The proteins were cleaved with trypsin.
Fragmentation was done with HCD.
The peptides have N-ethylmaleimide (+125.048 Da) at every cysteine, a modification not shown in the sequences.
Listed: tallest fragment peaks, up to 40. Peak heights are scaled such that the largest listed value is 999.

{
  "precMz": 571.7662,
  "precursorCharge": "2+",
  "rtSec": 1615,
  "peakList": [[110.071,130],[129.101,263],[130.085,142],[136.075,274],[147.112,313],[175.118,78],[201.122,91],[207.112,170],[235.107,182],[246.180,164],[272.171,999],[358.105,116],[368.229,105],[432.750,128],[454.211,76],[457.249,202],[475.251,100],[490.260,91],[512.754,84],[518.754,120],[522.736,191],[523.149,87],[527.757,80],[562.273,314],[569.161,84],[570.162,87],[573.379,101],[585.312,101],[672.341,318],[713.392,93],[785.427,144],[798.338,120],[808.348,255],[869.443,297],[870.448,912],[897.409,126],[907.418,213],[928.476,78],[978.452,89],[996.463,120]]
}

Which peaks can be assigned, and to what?
175.118 y1; 272.171 y2; 457.249 y4; 585.312 y5; 672.341 y6; 785.427 y7; 358.105 b2; 996.463 y8-NH3

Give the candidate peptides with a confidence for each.
#1 ECISQGQPR (prob. 0.99)